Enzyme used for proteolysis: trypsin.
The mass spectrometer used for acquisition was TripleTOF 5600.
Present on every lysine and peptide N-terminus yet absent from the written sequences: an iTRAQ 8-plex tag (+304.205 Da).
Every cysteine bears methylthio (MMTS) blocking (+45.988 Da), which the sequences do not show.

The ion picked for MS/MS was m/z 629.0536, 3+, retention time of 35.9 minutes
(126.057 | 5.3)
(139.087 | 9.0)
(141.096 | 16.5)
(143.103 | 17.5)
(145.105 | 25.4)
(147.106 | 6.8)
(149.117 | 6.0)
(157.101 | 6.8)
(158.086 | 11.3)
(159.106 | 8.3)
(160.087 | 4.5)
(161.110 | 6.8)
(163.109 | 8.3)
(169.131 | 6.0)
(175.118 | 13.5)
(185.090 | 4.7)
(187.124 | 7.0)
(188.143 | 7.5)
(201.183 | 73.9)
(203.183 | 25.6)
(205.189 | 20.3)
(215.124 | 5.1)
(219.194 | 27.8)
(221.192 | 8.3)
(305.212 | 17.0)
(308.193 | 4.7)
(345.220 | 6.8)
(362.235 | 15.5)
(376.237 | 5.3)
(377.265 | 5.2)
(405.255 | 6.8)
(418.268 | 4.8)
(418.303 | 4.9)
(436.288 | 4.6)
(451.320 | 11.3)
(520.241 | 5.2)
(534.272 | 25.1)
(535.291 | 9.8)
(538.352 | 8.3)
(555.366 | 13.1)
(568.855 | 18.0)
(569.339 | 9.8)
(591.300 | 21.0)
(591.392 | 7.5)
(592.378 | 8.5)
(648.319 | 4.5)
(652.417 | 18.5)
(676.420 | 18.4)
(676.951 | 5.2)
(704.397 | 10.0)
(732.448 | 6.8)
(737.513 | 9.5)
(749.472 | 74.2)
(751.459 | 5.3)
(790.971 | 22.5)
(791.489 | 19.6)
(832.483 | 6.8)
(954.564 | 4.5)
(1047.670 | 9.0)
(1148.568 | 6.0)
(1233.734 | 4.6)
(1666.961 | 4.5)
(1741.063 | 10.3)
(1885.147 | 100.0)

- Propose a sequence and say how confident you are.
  {"GGDGIKPPPIIGR": "99%"}

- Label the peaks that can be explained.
  175.118  y1
345.220  y3
555.366  y5
652.417  y6
749.472  y7
591.392  y8++
362.235  b1
591.300  b4
704.397  b5
568.855  b6++
1233.734  b7
732.448  y7-NH3
1885.147  precursor
305.212  tag ion

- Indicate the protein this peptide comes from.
  Obg-like ATPase 1 (OLA1, Q9NTK5), residues 6 to 18.

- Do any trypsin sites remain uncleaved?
  No missed sites.

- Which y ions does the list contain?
  y1, y3, y5, y6, y7 and y8.

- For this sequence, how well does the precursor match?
  Calc. m/z 629.0542, error -0.9 ppm.